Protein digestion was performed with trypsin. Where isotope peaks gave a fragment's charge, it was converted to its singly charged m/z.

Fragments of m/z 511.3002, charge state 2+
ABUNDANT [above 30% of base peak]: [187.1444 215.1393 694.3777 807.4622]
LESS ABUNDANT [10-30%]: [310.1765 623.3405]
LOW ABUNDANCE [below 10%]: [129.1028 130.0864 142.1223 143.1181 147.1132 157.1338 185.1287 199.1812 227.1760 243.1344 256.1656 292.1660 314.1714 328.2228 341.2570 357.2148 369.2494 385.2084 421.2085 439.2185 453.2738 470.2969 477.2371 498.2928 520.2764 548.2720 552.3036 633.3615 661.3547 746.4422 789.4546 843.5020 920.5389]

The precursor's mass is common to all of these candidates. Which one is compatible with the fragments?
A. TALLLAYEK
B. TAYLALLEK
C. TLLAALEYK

C, which is TLLAALEYK.

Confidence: confident
What each peak is: 129.1028 is y1-H2O; 130.0864 is y1-NH3; 147.1132 is y1; 157.1338 is int. LA-CO; 185.1287 is int. LA; 187.1444 is a2; 199.1812 is int. LL-CO; 215.1393 is b2; 227.1760 is int. LL; 243.1344 is int. LE; 256.1656 is int. LAA; 292.1660 is y2-H2O; 310.1765 is y2; 314.1714 is int. ALE; 328.2228 is b3; 369.2494 is int. LLAA; 385.2084 is int. AALE; 421.2085 is y3-H2O; 439.2185 is y3; 470.2969 is b5; 477.2371 is int. ALEY; 552.3036 is y4; 623.3405 is y5; 694.3777 is y6; 789.4546 is y7-H2O; 807.4622 is y7; 920.5389 is y8